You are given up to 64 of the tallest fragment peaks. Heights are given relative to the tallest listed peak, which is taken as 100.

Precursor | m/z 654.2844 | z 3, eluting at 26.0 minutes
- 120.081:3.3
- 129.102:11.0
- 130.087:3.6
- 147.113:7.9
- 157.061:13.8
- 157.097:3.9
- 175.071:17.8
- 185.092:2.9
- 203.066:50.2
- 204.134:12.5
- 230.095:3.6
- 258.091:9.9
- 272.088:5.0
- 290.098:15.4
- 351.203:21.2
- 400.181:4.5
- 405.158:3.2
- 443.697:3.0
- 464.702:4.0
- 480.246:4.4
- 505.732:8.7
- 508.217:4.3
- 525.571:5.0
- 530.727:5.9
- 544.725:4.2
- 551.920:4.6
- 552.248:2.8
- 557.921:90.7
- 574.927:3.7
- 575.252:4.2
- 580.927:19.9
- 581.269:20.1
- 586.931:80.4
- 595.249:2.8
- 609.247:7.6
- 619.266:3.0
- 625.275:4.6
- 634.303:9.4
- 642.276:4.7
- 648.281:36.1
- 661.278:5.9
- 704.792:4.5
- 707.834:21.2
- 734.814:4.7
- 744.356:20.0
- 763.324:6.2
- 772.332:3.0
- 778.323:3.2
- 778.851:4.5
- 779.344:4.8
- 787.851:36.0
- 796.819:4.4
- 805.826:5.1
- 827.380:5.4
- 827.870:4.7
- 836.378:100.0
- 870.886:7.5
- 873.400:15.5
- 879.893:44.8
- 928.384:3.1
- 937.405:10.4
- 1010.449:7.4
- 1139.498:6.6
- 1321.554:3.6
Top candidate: SDSPC(+57.02)FKEHEYTEFGK
Match probability: 99%
Modifications: carbamidomethylation on C5
Molecular formula: C86H121N21O30S
Monoisotopic mass: 1959.8309 Da
Share of listed intensity explained: 83%
Assigned peaks:
mz,ion
120.081,immonium F
129.102,y1-H2O
130.087,y1-NH3
147.113,y1
157.097,internal SP-CO
175.071,a2
185.092,internal SP
203.066,b2
204.134,y2
230.095,internal PC(+57.02)-CO
258.091,internal PC(+57.02)
272.088,b3-H2O
290.098,b3
351.203,y3
405.158,internal PC(+57.02)F
480.246,y4
505.732,y8++
544.725,b9++
557.921,y13+++
586.931,y14+++
609.247,b10++
625.275,y15+++
634.303,y10++
648.281,p-H2O+++
707.834,y11++
744.356,y6
778.851,y12-H2O++
779.344,y12-NH3++
787.851,y12++
796.819,b13-H2O++
805.826,b13++
827.870,y13-NH3++
836.378,y13++
870.886,y14-H2O++
873.400,y7
879.893,y14++
937.405,y15++
1010.449,y8
1139.498,y9

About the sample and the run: Sample conditions: run type: standard. Method used for fragmentation: HCD. Sample: chemically synthesised peptides.